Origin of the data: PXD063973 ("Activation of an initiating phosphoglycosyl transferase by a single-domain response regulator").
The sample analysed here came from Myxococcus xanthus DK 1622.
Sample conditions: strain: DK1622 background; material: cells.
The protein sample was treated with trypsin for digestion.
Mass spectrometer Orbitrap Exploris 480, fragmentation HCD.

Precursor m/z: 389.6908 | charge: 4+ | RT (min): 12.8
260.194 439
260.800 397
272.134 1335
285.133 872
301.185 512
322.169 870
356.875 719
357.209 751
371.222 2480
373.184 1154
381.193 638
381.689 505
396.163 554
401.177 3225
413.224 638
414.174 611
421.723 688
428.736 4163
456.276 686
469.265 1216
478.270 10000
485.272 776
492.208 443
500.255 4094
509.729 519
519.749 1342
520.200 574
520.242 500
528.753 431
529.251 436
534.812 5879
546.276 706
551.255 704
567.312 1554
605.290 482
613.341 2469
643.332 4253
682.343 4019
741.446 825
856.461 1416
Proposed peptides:
1) RDEVEFHPAYHR	firm
Modified residues: none | Calculated monoisotopic mass: 1554.7328 Da | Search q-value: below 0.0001 | Source protein: Acyl-CoA dehydrogenase (MXAN_7311, Q1CVZ9) | Position in protein: 85-96 | Order not fixed by the main ion series: R1-D2, E5-F6, A9-R12
Interpreted peaks:
260.800: y6^3
272.134: b2
322.169: y5^2
373.184: a3
396.163: internal EFH-H2O
401.177: b3
414.174: internal EFH
519.749: y8-H2O^2
520.242: y8-NH3^2
528.753: y8^2
529.251: y4-NH3
546.276: y4
643.332: y5
Probably mixed in: VLVDKLSHTR, charge 3, m/z 389.90; its peaks: y3 413.224, y4 500.255, y5 613.341, y7 856.461